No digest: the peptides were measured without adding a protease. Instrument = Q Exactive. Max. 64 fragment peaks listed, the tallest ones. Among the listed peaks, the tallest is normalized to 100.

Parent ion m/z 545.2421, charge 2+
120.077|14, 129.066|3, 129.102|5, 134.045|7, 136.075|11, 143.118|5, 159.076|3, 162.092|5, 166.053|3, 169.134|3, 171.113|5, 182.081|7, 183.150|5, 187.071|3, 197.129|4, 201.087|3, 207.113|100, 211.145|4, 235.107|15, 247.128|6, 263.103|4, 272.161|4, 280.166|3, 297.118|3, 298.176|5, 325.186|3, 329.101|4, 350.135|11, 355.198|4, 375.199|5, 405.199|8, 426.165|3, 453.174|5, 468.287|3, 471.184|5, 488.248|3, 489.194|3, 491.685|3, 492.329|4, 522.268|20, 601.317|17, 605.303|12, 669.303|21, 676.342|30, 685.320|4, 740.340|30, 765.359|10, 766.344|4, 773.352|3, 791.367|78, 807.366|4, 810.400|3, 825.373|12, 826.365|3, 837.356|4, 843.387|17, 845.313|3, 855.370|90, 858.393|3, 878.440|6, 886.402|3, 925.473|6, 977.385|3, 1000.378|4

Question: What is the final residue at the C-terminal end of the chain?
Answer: Alanine, symbol A.

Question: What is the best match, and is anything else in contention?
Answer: SFDAM[+15.9949]FREA [confident]

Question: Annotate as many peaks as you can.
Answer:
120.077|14 none, 129.066|3 none, 129.102|5 none, 134.045|7 none, 136.075|11 none, 143.118|5 none, 159.076|3 internal DA-CO, 162.092|5 none, 166.053|3 none, 169.134|3 none, 171.113|5 none, 182.081|7 none, 183.150|5 none, 187.071|3 internal DA, 197.129|4 none, 201.087|3 y2-H2O, 207.113|100 a2, 211.145|4 none, 235.107|15 b2, 247.128|6 none, 263.103|4 internal FD, 272.161|4 none, 280.166|3 none, 297.118|3 none, 298.176|5 none, 325.186|3 none, 329.101|4 none, 350.135|11 b3, 355.198|4 none, 375.199|5 y3, 405.199|8 none, 426.165|3 none, 453.174|5 none, 468.287|3 none, 471.184|5 none, 488.248|3 none, 489.194|3 none, 491.685|3 none, 492.329|4 none, 522.268|20 y4, 601.317|17 none, 605.303|12 y5-CH4SO, 669.303|21 y5, 676.342|30 y6-CH4SO, 685.320|4 none, 740.340|30 y6, 765.359|10 none, 766.344|4 none, 773.352|3 none, 791.367|78 y7-CH4SO, 807.366|4 none, 810.400|3 none, 825.373|12 none, 826.365|3 none, 837.356|4 y7-H2O, 843.387|17 none, 845.313|3 none, 855.370|90 y7, 858.393|3 none, 878.440|6 none, 886.402|3 none, 925.473|6 none, 977.385|3 none, 1000.378|4 none

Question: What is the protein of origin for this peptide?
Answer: Cytoplasmic FMR1-interacting protein 2 (CYFIP2, Q96F07), residues 844 to 852.

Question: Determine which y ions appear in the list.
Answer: y3, y4, y5, y6 and y7.